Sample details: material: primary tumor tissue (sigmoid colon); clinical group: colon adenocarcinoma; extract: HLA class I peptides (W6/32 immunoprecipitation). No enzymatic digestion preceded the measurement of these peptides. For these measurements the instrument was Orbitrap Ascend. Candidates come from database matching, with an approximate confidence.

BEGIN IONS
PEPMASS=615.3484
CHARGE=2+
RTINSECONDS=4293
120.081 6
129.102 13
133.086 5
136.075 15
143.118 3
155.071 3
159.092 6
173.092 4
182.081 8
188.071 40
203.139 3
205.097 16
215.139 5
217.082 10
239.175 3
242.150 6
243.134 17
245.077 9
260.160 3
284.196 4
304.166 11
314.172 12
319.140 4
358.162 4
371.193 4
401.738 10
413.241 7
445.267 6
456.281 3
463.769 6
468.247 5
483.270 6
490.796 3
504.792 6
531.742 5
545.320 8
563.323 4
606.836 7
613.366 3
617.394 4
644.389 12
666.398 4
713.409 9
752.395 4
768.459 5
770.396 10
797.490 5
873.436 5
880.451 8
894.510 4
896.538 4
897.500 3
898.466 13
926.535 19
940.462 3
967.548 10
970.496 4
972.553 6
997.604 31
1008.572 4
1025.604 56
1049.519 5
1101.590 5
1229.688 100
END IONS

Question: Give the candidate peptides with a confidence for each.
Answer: KELNKALEVW - confident, 99%

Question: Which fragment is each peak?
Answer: y1 (205.10), y2 (304.17), y8 (972.55), y9 (1101.59), b5 (613.37), b7 (797.49), b8 (926.54), b8 2+ (463.77), b9 (1025.60), b4-NH3 (468.25), b6-H2O (666.40), b9-NH3 (1008.57), b9-NH3 2+ (504.79), a9 (997.60), precursor-NH3 2+ (606.84), precursor (1229.69), internal ALE (314.17), internal ALEV (413.24), imm(W) (159.09)

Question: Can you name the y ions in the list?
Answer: y1, y2, y8 and y9.

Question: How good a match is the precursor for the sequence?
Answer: +0.5 ppm, based on a calculated m/z of 615.3481.

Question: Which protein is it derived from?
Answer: Ubiquitin-like modifier-activating enzyme 7 (UBA7, P41226), residues 788 to 797.